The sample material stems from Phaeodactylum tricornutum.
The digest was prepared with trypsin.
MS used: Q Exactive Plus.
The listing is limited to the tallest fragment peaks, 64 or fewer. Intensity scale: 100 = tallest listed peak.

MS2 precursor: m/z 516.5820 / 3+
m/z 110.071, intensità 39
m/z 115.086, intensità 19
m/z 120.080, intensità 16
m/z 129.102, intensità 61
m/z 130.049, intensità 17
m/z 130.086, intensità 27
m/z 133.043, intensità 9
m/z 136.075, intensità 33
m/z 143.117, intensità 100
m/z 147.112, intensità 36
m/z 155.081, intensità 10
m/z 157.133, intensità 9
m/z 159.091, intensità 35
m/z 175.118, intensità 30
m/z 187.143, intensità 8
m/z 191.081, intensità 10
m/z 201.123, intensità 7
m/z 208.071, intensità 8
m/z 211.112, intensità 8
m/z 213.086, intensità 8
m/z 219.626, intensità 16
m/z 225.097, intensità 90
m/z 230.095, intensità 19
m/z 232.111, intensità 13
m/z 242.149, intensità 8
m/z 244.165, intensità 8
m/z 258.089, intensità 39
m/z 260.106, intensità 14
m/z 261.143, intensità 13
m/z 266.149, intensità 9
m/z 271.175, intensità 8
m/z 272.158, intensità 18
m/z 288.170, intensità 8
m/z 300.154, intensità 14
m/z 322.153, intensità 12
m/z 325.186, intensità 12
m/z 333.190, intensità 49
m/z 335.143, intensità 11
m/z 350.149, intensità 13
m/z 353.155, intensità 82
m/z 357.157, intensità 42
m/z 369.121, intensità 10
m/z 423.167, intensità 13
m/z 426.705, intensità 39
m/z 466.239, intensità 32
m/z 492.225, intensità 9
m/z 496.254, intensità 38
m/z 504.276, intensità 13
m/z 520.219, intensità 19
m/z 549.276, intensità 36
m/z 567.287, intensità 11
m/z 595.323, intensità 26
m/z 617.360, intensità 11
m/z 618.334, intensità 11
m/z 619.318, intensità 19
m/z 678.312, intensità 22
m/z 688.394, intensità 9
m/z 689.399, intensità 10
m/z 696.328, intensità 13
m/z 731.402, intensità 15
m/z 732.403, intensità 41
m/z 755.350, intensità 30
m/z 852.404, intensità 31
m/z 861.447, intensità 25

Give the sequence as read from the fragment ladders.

For the precursor at m/z 516.5820 in charge state 3+, the neutral mass is 1546.724 Da.

y ions, from the C-terminus, starting at water plus a proton (19.018):
y1 147.112: +128.094 = K
y2 333.190: +186.078 = W
y3 496.254: +163.064 = Y
y4 595.323: +99.069 = V
y5 755.350: +160.027 = C(+57.02)
y6 852.404: +97.054 = P
Delta mass, final y ion to intact peptide (MH+): 695.33 = a gap, left open

b series, read from the N-terminus, starting from a proton (1.007):
b2 225.097: +224.090 = maybe H + S; order not shown
b3 353.155: +128.058 = Q
b4 466.239: +113.084 = L/I
b5 567.287: +101.048 = T
b6 696.328: +129.041 = E

Putting the steps together: [gap 224.090]QLTEPC[Carbamidomethyl]VYWK. This is not a full sequence. Mass does not tell L from I, so L stands for either.

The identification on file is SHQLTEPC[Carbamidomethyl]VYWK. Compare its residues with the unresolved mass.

- SH: calculated 224.091, observed 224.090
Calculated mass 1546.724 Da; observed 1546.724 Da.

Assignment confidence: almost certain, 99%
Assigned peaks:
- b2, 225.10
- b3, 353.16
- y1-H2O, 129.10
- y2, 333.19
- PC[Carbamidomethyl]V internal, 357.16
- PC[Carbamidomethyl] internal, 258.09
- imm H, 110.07
- y6++, 426.71
- y3, 496.25
- b5-H2O, 549.28
- y1, 147.11
- imm W, 159.09
- imm Y, 136.08
- b4, 466.24
- y6, 852.40
- y5, 755.35
- y1-NH3, 130.09
- y4, 595.32
- b6-H2O, 678.31
- PC[Carbamidomethyl]-CO internal, 230.10
- PC[Carbamidomethyl]VY internal, 520.22
- C[Carbamidomethyl]V internal, 260.11
- C[Carbamidomethyl]VY internal, 423.17
- YW internal, 350.15
- b6, 696.33
- C[Carbamidomethyl]V-CO internal, 232.11
- YW-CO internal, 322.15
- b3-H2O, 335.14
- b5, 567.29
- imm C(cam), 133.04
- QL internal, 242.15